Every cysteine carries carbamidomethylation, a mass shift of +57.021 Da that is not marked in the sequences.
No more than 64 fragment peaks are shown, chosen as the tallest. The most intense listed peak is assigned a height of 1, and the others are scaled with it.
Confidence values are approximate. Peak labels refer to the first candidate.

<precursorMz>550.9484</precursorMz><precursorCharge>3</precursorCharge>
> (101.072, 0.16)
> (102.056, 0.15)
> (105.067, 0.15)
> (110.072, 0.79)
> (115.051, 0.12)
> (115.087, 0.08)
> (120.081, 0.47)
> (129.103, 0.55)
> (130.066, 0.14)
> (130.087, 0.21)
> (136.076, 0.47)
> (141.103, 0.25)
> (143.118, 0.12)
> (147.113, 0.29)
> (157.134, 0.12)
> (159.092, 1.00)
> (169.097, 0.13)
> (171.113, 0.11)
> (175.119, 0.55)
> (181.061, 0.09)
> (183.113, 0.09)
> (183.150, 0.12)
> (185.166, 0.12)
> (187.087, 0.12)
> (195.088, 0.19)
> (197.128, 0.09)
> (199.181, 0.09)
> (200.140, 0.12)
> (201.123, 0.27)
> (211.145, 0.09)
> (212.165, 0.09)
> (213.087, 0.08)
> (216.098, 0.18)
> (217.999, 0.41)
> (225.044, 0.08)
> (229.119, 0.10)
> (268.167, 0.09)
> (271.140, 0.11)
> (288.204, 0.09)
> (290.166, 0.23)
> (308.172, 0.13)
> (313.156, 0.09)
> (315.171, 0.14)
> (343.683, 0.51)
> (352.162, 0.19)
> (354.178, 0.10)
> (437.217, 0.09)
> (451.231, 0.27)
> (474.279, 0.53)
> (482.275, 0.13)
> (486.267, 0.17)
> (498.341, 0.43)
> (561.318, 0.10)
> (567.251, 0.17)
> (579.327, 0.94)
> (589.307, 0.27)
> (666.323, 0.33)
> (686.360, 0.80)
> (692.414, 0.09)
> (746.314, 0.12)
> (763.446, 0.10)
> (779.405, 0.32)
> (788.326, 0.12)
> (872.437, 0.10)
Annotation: 175.12 y1, 474.28 y3, 589.31 y4, 686.36 y5, 343.68 y5^2, 872.44 y6, 216.10 b2, 567.25 b5, 666.32 b6, 779.41 b7, 352.16 internal-VDH, 451.23 internal-VDHV, 101.07 immonium Q, 110.07 immonium H, 159.09 immonium W
Top candidate: SQVDHVIWPDGK(+114.04)R [99%]
Modifications: a diglycine remnant of ubiquitin on K12
Calculated monoisotopic mass: 1649.8274 Da
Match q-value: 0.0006
Measured neutral mass: 1649.823 Da
Residues the ladder does not order: S1-Q2, V3-H5, G11-K12

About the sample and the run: Organism(s): Homo sapiens. Sample conditions: strain: U2OS; material: cells; treatment: MG132 (proteasome inhibitor); dose: 10 µM; time: 4 h; medium: DMEM with 10% fetal bovine serum; extract: diGly (K-ε-GG) antibody enrichment; fraction: pool P1. enzyme=trypsin. The fragmentation method was HCD, and the measurements were made on Q Exactive.